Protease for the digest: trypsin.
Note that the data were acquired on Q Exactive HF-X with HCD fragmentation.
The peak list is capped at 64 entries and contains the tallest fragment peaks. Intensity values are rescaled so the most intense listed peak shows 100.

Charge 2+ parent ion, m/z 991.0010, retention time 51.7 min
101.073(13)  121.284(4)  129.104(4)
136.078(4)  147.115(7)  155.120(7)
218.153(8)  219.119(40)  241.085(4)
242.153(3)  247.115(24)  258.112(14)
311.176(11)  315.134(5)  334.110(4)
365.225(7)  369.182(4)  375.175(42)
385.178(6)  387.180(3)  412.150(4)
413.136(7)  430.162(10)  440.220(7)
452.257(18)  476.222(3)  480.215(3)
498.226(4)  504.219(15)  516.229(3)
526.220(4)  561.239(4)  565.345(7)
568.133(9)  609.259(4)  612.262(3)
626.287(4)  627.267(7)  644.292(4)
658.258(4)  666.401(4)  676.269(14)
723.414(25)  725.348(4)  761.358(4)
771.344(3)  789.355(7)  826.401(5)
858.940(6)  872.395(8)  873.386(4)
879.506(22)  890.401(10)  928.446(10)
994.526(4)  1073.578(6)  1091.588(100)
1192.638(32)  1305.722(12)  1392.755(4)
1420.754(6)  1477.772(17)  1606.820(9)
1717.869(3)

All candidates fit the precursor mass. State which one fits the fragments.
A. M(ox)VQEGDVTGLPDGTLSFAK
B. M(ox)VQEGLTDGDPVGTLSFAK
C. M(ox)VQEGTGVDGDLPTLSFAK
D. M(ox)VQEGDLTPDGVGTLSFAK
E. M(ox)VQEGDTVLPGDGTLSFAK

The peptide is M(ox)VQEGDLTPDGVGTLSFAK (D). How many b and y ions match? 15 for A, 15 for B, 12 for C, 21 for D and 15 for E.

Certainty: 99%
Peak identities: 1091.588: y11, 375.175: b3, 219.119: a2, 1192.638: y12, 723.414: y7, 247.115: b2, 879.506: y9, 452.257: y4, 1477.772: y15, 504.219: b4, 258.112: int QE, 676.269: b6, 101.073: immonium Q, 1305.722: y13, 311.176: b3-CH4SO, 430.162: int QEGD, 890.401: b8, 1606.820: y16, 872.395: b8-H2O, 218.153: y2, 565.345: y5, 789.355: b7, 440.220: b4-CH4SO, 147.115: y1, 365.225: y3, 858.940: y17-H2O++, 1420.754: y14, 1073.578: y11-H2O, 315.134: int QEG, 826.401: b8-CH4SO, 873.386: b8-NH3, 761.358: a7, 994.526: y10, 561.239: b5, 658.258: b6-H2O, 129.104: y1-H2O, 369.182: int PDGV, 476.222: a4, 771.344: b7-H2O